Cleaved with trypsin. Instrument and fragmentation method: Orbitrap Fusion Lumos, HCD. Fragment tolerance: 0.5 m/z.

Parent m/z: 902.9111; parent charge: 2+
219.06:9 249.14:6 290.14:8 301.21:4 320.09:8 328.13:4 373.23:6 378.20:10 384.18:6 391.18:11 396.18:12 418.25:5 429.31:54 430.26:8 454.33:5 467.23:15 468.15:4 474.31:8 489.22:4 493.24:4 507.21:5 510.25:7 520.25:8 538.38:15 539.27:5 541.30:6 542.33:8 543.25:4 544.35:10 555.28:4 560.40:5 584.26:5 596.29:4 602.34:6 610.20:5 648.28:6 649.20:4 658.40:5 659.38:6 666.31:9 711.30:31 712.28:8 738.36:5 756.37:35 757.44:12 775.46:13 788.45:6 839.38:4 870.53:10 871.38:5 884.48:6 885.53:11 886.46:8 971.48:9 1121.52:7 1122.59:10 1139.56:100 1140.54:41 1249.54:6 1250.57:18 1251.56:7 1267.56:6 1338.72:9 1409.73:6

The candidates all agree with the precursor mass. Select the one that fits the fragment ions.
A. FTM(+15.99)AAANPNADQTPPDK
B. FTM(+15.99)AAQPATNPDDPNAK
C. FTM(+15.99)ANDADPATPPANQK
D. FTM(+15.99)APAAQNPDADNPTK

B, that is, FTM(+15.99)AAQPATNPDDPNAK. The number of matched b and y ions is 10 for A, 15 for B, 7 for C and 7 for D.

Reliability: near certain
Peak identities: y4 (429.31), y5 +D (544.35), y6 +D (659.38), y7 +P (756.37), y8 +N (870.53), y9 +T (971.48), y11 +PA (1139.56), y12 +Q (1267.56), y13 +A (1338.72), y14 +A (1409.73), b2 +FT (249.14), b3 +M(+15.99) (396.18), b4 +A (467.23), b5 +A (538.38), b6 +Q (666.31), y7-H2O (738.36), y11-H2O (1121.52), y11-NH3 (1122.59), y12-H2O (1249.54), y12-NH3 (1250.57), b3-H2O (378.20), b5-H2O (520.25), b6-H2O (648.28), a5 (510.25), y4 iso1 (430.26), b4 iso1 (468.15), b5 iso1 (539.27), y7 iso1 (757.44), y8 iso1 (871.38), y11 iso1 (1140.54), y12-NH3 iso1 (1251.56)